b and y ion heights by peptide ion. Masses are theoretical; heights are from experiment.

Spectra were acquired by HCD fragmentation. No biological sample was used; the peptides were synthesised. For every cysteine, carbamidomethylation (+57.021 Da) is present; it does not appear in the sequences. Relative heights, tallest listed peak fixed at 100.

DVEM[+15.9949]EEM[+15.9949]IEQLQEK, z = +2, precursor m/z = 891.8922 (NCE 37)
147.1128	37	y1
215.1026	100	b2
276.1554	57	y2
344.1452	69	b3
404.2140	61	y3
491.1806	19	b4
517.2980	90	y4
620.2232	16	b5
645.3566	55	y5
749.2658	14	b6
774.3992	87	y6
887.4833	46	y7
896.3012	8	b7
1009.3853	3	b8
1034.5187	21	y8
1163.5613	11	y9
1292.6039	11	y10

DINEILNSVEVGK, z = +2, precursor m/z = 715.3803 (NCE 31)
147.1128	17	y1
204.1343	28	y2
229.1183	29	b2
303.2027	26	y3
343.1612	32	b3
432.2453	19	y4
472.2038	58	b4
531.3137	9	y5
585.2878	16	b5
618.3457	14	y6
732.3887	47	y7
845.4727	100	y8
958.5568	43	y9
1087.5994	14	y10
1201.6423	21	y11

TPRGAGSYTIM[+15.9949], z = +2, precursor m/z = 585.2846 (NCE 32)
166.0532	100	y1
279.1373	32	y2
314.1641	1	b7²⁺
355.2088	2	b3
380.1850	3	y3
395.6957	2	b8²⁺
412.2303	1	b4
446.2196	6	b9²⁺
483.2674	2	b5
502.7616	1	b10²⁺
540.2889	3	b6
627.3209	11	b7
790.3842	22	b8
891.4319	47	b9
1004.5160	22	b10

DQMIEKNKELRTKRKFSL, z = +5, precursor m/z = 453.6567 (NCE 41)
132.1019	48	y1
219.1339	21	y2
244.0928	56	b2
375.1333	6	b3
383.5803	19	y9³⁺
494.2973	11	y4
507.3071	8	y12³⁺
518.3247	43	y8²⁺
550.0054	30	y13³⁺
574.8668	77	y9²⁺
593.0196	31	y14³⁺
630.7143	11	y15³⁺
639.3881	53	y10²⁺
703.4355	48	y11²⁺
760.4570	100	y12²⁺
824.5045	42	y13²⁺
879.5411	10	y7
889.0258	35	y14²⁺

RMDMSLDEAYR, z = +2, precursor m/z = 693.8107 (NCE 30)
175.1190	39	y1
288.1489	3	b2
338.1823	2	y2
403.1758	75	b3
409.2194	29	y3
489.7046	2	b8²⁺
525.2231	2	b9²⁺
534.2163	4	b4
538.2620	100	y4
621.2484	2	b5
653.2889	8	y5
734.3324	9	b6
766.3730	3	y6
849.3593	90	b7
853.4050	8	y7
978.4019	36	b8
984.4455	58	y8
1049.4391	29	b9
1099.4724	14	y9
1212.5023	26	b10
1230.5129	24	y10